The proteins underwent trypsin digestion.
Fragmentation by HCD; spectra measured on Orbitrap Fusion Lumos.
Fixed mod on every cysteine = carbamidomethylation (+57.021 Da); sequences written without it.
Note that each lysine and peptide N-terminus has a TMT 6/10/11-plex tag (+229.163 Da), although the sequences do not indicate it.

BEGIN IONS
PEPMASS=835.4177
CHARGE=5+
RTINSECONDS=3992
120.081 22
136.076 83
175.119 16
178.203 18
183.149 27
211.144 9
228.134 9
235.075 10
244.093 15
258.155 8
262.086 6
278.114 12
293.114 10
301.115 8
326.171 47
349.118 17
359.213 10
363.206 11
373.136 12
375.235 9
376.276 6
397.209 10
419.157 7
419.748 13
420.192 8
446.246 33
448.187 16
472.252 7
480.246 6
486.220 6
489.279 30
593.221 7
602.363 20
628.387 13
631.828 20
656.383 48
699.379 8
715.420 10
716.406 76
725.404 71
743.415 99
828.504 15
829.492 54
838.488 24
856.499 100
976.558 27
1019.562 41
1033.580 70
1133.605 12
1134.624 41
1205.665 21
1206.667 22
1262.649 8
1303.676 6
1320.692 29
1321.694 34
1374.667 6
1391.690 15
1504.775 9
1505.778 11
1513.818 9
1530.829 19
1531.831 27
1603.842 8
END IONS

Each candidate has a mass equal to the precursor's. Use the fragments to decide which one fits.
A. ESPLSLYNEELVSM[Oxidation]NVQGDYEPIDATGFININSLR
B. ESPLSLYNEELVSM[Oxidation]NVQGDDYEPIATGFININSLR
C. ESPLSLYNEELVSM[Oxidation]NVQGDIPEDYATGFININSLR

A, ESPLSLYNEELVSM[Oxidation]NVQGDYEPIDATGFININSLR.

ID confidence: 99%
Explained peaks:
ion	m/z
y1	175.119
y3	375.235
y4	489.279
y5	602.363
y6	716.406
y7	829.492
y8	976.558
y9	1033.580
y10	1134.624
y11	1205.665
y12	1320.692
y14	1530.829
b1	359.213
b2	446.246
b4	656.383
b5	743.415
b6	856.499
b7	1019.562
b8	1133.605
b9	1262.649
b10	1391.690
b11	1504.775
b12	1603.842
y4-NH3	472.252
y6-NH3	699.379
y12-NH3	1303.676
b5-H2O	725.404
b6-H2O	838.488
b10-NH3	1374.667
a4	628.387
a5	715.420
a6	828.504
int(PL-CO)	183.149
int(PL)	211.144
int(VQ)	228.134
int(SM[Oxidation])	235.075
int(NE)	244.093
int(M[Oxidation]N)	262.086
int(YN)	278.114
int(YE)	293.114
int(QGD)	301.115
int(PID)	326.171
int(SM[Oxidation]N)	349.118
int(NEE)	373.136
int(PIDA)	397.209
int(VSM[Oxidation]N)	448.187
int(NEEL)	486.220
imm(F)	120.081
imm(Y)	136.076
y11 M+1	1206.667
y12 M+1	1321.694
b11 M+1	1505.778
y14 M+1	1531.831